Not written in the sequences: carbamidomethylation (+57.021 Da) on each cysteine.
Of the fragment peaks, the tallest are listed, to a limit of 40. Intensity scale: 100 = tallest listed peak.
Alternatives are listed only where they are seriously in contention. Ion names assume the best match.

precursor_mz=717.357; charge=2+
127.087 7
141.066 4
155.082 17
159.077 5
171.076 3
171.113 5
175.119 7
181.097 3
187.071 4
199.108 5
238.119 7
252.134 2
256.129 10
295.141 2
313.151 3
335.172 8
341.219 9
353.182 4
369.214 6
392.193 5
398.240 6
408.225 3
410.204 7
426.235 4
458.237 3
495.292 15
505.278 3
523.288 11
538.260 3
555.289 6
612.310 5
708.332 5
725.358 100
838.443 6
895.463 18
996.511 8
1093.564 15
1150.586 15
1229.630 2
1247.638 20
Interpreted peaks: 175.119 -> y1; 458.237 -> y4; 555.289 -> y5; 612.310 -> y6; 725.358 -> y7; 838.443 -> y8; 895.463 -> y9; 996.511 -> y10; 1093.564 -> y11; 1150.586 -> y12; 1247.638 -> y13; 187.071 -> b2; 538.260 -> y5-NH3; 708.332 -> y7-NH3; 1229.630 -> y13-H2O; 159.077 -> a2; 256.129 -> a3; 127.087 -> int(PG-CO); 155.082 -> int(PG); 171.076 -> int(P(ox)G); 171.113 -> int(GL); 181.097 -> int(PT-H2O); 199.108 -> int(PT); 252.134 -> int(PGP); 313.151 -> int(GPTG); 353.182 -> int(PGPT); 369.214 -> int(PTGL); 410.204 -> int(PGPTG); 523.288 -> int(PGPTGL)
Leading candidate: GEPGPTGLP(ox)GPPGER (confidence 75%); alternatively another sequence or form (confidence 25%)

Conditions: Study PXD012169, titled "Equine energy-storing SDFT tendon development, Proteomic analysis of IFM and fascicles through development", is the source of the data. organism=Equus caballus. Sample conditions: material: superficial digital flexor tendon fascicles; time: 1-2 years. The sample was digested using trypsin. The instrument used was Q Exactive.